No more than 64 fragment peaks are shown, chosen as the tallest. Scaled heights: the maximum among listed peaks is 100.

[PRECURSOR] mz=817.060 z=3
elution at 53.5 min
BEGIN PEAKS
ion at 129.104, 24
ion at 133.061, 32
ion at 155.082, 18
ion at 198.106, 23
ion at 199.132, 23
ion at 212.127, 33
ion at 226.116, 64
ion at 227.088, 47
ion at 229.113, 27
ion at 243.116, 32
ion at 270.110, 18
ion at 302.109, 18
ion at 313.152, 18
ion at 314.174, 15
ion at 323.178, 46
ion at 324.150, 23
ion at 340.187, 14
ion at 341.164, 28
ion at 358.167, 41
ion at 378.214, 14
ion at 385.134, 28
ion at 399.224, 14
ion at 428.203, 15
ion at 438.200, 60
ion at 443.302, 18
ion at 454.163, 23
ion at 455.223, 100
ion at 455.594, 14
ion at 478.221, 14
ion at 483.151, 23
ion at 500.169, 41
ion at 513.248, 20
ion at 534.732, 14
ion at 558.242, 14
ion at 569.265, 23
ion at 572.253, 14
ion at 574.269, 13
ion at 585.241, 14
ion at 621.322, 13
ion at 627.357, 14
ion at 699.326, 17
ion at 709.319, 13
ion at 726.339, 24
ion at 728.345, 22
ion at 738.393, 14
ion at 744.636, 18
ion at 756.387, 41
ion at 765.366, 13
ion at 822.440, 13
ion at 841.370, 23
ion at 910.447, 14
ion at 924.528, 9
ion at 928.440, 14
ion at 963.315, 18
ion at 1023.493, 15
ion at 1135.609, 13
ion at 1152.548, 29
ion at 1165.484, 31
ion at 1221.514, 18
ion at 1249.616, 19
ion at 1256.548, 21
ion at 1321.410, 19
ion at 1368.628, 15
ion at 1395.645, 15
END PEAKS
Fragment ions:
ion	m/z
y1	133.061
PGD internal	270.110
b6^2	314.174
y3	358.167
PGDD internal	385.134
IIDG internal	399.224
y4-17	438.200
y4	455.223
b10^2	513.248
b6	627.357
b7	756.387
b9	910.447
b13	1368.628
Rank 1: AKKDSPEPGDDDIIDGEVIPPQN [fairly high]
Modified residues: none | Protein: Uncharacterized protein (Cgl0377, Q8NTD0) | Location: 118-140 | Order not shown by the fragments: A1-P6, P8-G9, D11-I13, I14-I19, P21-Q22

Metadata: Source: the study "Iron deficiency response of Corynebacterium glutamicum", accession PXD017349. The sample under study is from Corynebacterium glutamicum ATCC 13032. Enzyme: trypsin. MS instrument: TripleTOF 6600.